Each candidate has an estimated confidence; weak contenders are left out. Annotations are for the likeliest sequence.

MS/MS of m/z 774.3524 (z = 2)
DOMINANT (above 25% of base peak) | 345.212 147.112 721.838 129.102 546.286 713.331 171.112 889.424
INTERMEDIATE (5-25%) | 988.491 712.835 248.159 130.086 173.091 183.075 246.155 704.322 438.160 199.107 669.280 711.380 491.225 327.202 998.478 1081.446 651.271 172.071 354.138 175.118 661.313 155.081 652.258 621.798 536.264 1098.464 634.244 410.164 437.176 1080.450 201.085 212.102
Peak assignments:
147.112	y1 +K
248.159	y2 +T
345.212	y3 +P
546.286	y5 +SN
661.313	y6 +D
889.424	y8 +DL
988.491	y9 +V
201.085	b2 +EA
129.102	y1-H2O
130.086	y1-NH3
327.202	y3-H2O
183.075	b2-H2O
354.138	b4-H2O
173.091	a2
171.112	internal PT-CO
172.071	internal GN
199.107	internal PT
212.102	internal NP
Top hit: EAGNM(+57.02)VDLDSNPTK
Match probability: 0.55
Close rivals: (+57.02)-EAGNMVDLDSNPTK 0.05
The peaks do not settle the modification site.

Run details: Proteins were cut into peptides with trypsin. Acquisition details: instrument Q Exactive HF, fragmentation HCD.